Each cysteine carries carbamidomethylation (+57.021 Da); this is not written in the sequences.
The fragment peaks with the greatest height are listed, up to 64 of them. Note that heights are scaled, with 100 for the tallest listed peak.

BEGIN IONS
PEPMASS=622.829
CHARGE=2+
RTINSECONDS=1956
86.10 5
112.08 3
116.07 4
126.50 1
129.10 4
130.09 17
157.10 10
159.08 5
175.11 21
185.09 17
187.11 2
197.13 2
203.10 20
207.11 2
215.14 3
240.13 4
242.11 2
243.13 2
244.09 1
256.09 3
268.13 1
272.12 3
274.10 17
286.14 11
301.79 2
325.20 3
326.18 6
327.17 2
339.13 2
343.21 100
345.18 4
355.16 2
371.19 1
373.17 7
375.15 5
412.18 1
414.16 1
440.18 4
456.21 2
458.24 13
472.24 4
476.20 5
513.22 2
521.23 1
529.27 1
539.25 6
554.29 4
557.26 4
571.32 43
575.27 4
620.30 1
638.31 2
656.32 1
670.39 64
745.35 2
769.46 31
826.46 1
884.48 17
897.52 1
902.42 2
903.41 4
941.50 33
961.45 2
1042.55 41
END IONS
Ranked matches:
- TTTGDVVIDPAR, probability 0.99
PTMs: none; Chemical formula: C52H89N15O20; Bonds covered: 7 of 11; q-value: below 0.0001; Source protein: Ketoreductase domain-containing protein (SMACR_08374, A0A8S8ZRU2); Position in protein: 181-192; Neutral mass: 1243.643 Da
Assignments: imm. L/I = 86.10, int TG = 159.08, a2 = 175.11, b2-H2O = 185.09, b2 = 203.10, int TGD-H2O = 256.09, int GDV = 272.12, int TGD = 274.10, b3-H2O = 286.14, y3-H2O = 325.20, y3-NH3 = 326.18, y3 = 343.21, int GDVV = 371.19, int TGDV = 373.17, int TTGD = 375.15, b5 = 476.20, y5-NH3 = 554.29, b6-H2O = 557.26, y5 = 571.32, b6 = 575.27, b7-H2O = 656.32, y6 = 670.39, y7 = 769.46, y8 = 884.48, y9 = 941.50, y10 = 1042.55

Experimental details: Species sampled: Sordaria macrospora. Sample conditions: strain: R19027 (wild type); genotype: wild type; genome: PRJNA391581; material: mycelium; time: 7 days; medium: BMM liquid medium; method: trypsin digestion, pH 8. Proteins were proteolysed with trypsin.